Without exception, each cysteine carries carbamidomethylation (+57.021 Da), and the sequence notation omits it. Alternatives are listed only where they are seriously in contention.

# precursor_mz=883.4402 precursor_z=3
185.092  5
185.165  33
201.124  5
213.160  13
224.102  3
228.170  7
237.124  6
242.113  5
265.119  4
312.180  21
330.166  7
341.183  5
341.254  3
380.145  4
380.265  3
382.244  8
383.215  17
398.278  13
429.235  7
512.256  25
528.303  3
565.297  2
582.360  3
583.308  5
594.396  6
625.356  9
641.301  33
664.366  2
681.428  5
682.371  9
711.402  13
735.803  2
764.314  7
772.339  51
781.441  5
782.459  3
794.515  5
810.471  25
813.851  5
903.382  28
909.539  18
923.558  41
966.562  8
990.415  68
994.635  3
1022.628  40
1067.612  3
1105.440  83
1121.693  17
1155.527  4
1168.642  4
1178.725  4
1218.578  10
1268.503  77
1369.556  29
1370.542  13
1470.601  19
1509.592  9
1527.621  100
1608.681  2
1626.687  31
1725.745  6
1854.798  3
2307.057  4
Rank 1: IVKGPVSLEVVGTTYDSMMEEAHR
Confidence in the match: high
Elemental formula: C114H186N30O38S2; Theoretical neutral mass: 2647.2986 Da; Precursor mass error: +0.1 ppm; Share of listed intensity explained: 86%; Cleavages seen: 20 of 23; Protein: Probable transaldolase (tal, A0A060HKM8)
What each peak is:
312.180	y2
383.215	y3
512.256	y4
641.301	y5
772.339	y6
903.382	y7
990.415	y8
1105.440	y9
1268.503	y10
1369.556	y11
1470.601	y12
735.803	y12++
1527.621	y13
764.314	y13++
1626.687	y14
813.851	y14++
1725.745	y15
1854.798	y16
1218.578	y22++
213.160	b2
341.254	b3
398.278	b4
594.396	b6
681.428	b7
794.515	b8
923.558	b9
1022.628	b10
1121.693	b11
1178.725	b12
1608.681	y14-H2O
380.265	b4-H2O
185.165	a2
994.635	a10
201.124	internal SL
228.170	internal VK
237.124	internal TY-CO
265.119	internal TY
330.166	internal SLE
341.183	internal GPVS
380.145	internal TYD
382.244	internal VKGP
429.235	internal VSLE
625.356	internal PVSLEV

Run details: The sample was obtained from Nitrososphaera viennensis EN76. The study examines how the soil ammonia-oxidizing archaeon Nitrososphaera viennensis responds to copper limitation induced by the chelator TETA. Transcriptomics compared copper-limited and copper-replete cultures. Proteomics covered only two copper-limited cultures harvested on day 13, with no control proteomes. Sample details: strain: EN76; material: cells; treatment: copper limitation (TETA chelator); time: 13 days; extract: TRIzol protein extract. Cleavage enzyme: trypsin. Instrument: Q Exactive Plus. These are deconvoluted peaks, so an ion of higher charge, the precursor included, can appear at its 1+ m/z.